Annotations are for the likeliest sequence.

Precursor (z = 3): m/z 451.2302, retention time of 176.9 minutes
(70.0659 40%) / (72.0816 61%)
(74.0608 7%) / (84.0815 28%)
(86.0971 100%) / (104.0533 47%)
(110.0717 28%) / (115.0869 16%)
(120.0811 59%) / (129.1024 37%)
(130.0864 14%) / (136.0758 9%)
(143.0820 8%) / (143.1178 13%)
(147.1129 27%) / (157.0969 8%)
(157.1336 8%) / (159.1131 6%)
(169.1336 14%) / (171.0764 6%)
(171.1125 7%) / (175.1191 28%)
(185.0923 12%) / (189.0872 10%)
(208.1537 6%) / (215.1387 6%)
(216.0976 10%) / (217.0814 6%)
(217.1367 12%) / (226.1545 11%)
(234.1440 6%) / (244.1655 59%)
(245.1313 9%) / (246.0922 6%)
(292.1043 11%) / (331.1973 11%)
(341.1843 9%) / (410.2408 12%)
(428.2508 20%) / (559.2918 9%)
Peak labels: 147.1129 y1, 74.0608 y1^2+, 244.1655 y2, 331.1973 y3, 428.2508 y4, 559.2918 y5, 245.1313 b2, 129.1024 y1-H2O, 130.0864 y1-NH3, 226.1545 y2-H2O, 157.0969 y3-H2O^2+, 410.2408 y4-H2O, 217.1367 a2, 185.0923 internal-PS, 216.0976 internal-NT, 246.0922 internal-MN, 70.0659 immonium P, 72.0816 immonium V, 84.0815 immonium K-NH3, 86.0971 immonium L/I, 104.0533 immonium M, 120.0811 immonium F
Proposed sequence: IMNTFSVMPSPK, 99%
Mods: none
Molecular formula: C60H98N14O17S2
Calculated mass: 1350.6676 Da
Precursor neutral mass: 1350.669 Da
Order not fixed by the main ion series: I1-M2, N3-V7

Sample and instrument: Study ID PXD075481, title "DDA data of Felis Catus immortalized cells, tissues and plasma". organism=Felis catus. Sample conditions: material: brain tissue; health: healthy. Protease: trypsin. Recorded with HCD fragmentation (instrument: Q Exactive HF).